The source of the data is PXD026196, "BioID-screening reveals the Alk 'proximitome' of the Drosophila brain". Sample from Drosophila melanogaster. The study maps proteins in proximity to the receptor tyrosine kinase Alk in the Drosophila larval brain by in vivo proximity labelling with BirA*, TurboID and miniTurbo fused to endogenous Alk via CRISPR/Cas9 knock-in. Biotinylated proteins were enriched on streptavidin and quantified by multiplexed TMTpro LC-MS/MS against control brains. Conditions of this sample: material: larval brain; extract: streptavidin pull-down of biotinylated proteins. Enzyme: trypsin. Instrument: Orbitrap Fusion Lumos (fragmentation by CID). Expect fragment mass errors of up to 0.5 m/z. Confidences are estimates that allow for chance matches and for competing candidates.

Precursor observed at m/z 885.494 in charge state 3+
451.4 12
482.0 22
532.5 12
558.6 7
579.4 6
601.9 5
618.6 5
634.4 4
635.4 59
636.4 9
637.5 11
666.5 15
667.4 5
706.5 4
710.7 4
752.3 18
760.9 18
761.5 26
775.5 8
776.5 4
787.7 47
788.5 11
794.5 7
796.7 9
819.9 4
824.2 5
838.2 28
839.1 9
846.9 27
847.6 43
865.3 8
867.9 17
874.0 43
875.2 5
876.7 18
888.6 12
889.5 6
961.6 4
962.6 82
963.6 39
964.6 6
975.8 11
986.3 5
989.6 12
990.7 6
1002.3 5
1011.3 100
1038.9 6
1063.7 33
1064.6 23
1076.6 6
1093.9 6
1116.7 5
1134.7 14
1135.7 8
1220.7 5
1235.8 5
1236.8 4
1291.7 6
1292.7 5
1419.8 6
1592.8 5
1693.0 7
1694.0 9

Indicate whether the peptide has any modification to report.
Yes, as follows: a TMTpro tag on the N-terminus and a TMTpro tag on K21.

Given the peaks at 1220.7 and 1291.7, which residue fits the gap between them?
Measured gap 71.0 versus residue mass 71.0: a match to alanine (A).

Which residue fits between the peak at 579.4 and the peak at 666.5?
The two peaks differ by 87.1; this matches serine (S), residue mass 87.0.

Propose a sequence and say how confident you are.
[TMTpro]-SIGNVLTSGSAQTATPAQSQK[TMTpro]
Posterior probability: 99%

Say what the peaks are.
451.4 → y1
482.0 → y6²⁺
532.5 → y7²⁺
579.4 → y2
601.9 → b10-H2O²⁺
618.6 → y9²⁺
637.5 → b11-H2O²⁺
666.5 → y3
667.4 → y3 isotope
760.9 → b13²⁺
775.5 → b5
787.7 → b14-H2O²⁺
794.5 → y4
796.7 → b14²⁺
838.2 → b15-H2O²⁺
846.9 → b15²⁺
888.6 → b6
889.5 → b6 isotope
961.6 → a7
962.6 → y6
963.6 → y6 isotope
986.3 → b18-H2O²⁺
989.6 → b7
990.7 → b7 isotope
1063.7 → y7
1064.6 → y7 isotope
1076.6 → b8
1134.7 → y8
1135.7 → y8 isotope
1220.7 → b10
1235.8 → y9
1236.8 → y9 isotope
1291.7 → b11
1292.7 → b11 isotope
1419.8 → b12
1693.0 → b15

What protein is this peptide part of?
RRP12-like protein (CG2691, Q9VYA7), residues 1167 to 1187; number of other genes with the same peptide: 1.

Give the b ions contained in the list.
b5, b6, b7, b8, b10, b11, b12, b13, b14 and b15.

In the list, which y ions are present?
y1, y2, y3, y4, y6, y7, y8 and y9.